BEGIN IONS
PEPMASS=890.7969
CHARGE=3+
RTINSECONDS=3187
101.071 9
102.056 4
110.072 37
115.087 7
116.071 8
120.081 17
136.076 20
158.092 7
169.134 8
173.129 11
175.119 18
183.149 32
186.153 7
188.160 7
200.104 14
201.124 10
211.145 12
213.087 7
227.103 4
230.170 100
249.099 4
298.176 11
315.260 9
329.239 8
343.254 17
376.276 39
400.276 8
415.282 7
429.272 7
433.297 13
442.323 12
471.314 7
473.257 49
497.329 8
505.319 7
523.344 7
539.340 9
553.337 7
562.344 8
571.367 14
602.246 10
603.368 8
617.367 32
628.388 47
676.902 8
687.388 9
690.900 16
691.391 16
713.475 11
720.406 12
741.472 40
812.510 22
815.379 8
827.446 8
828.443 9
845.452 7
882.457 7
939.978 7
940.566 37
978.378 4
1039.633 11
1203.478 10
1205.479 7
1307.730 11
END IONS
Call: (+229.16)-LVEGLAQVPQGHC(+57.02)EEHLDPLSI - 90%
Modifications: a TMT 6/10/11-plex tag on the N-terminus and carbamidomethylation on C13 | Calculated monoisotopic mass: 2669.3686 Da | Share of listed intensity explained: 42% | Taxon: Mus musculus | Residues the ladder does not order: P9-D18, P19-I22
Annotation:
- imm Q, 101.07
- imm E, 102.06
- imm H, 110.07
- y2-18, 201.12
- whole tag, 230.17
- internal PLS, 298.18
- a1, 315.26
- b1, 343.25
- y4, 429.27
- b2, 442.32
- b3, 571.37
- b4, 628.39
- a5, 713.48
- b5, 741.47
- b6, 812.51
- b7, 940.57
- b8, 1039.63

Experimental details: Sample origin: Mus musculus. Conditions of this sample: strain: C57BL/6 background; material: tibialis anterior muscle; health: mixed: healthy and Duchenne muscular dystrophy models; time: 80 weeks of age; multiplexed genotypes: wild type, mdx, mdx52 (3 mice each); fraction: IEF fraction 35. Peptides were generated by digestion with trypsin. The peptide ions were fragmented by HCD; the mass spectrometer was Q Exactive.